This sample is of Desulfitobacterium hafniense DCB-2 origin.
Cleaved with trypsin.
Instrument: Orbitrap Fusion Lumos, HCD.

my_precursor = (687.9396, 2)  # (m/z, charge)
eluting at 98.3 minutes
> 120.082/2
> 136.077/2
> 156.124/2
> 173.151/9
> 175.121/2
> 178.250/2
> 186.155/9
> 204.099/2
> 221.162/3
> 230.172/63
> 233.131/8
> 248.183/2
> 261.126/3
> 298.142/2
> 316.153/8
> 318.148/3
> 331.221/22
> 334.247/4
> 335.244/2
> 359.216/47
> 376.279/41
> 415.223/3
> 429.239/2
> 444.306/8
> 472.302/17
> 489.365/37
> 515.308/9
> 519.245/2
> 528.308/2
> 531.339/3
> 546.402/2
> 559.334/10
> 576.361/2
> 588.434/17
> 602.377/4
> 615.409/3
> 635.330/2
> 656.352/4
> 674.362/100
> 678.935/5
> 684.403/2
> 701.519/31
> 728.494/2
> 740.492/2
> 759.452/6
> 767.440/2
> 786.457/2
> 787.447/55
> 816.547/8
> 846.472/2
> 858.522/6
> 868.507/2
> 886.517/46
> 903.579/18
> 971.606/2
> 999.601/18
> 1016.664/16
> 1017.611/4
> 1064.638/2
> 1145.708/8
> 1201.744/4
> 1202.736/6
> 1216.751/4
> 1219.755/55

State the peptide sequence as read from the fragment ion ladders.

Precursor: m/z 687.9396; charge: 2+; neutral mass: 1373.865 Da.

y series read C-terminus first; origin at water plus a proton (19.018):
y1 376.279: +357.261 = K(+229.16)
y2 489.365: +113.086 = L/I
y3 588.434: +99.069 = V
y4 701.519: +113.085 = L/I
y5 816.547: +115.028 = D
y6 903.579: +87.032 = S
y7 1016.664: +113.085 = L/I
MH+ - last y ion: 358.21 = E with the terminal +229.16

The b-ion series, read from the N-terminus, with a start of 1.007 (one proton):
b1 359.216: +358.209 = E with the terminal +229.16
b2 472.302: +113.086 = L/I
b3 559.334: +87.032 = S
b4 674.362: +115.028 = D
b5 787.447: +113.085 = L/I
b6 886.517: +99.070 = V
b7 999.601: +113.084 = L/I
Gap from the last b ion to MH+ - H2O: 357.26 = K(+229.16)

The matched peptide reads (+229.16)-ELSDLVLK(+229.16) and has a calculated mass of 1373.854 Da. The ladders do not distinguish L from I.

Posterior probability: 99%
Fragment ions:
tag ion 230.172
int LSD-H2O 298.142
int LSD 316.153
a1 331.221
b1 359.216
y1 376.279
int SDLV 415.223
int LSDL 429.239
a2 444.306
b2 472.302
y2 489.365
a3 531.339
b3 559.334
y3 588.434
b4-H2O 656.352
b4 674.362
p-H2O++ 678.935
y4 701.519
a5 759.452
b5 787.447
y5 816.547
a6 858.522
b6-H2O 868.507
b6 886.517
y6 903.579
a7 971.606
b7 999.601
y7 1016.664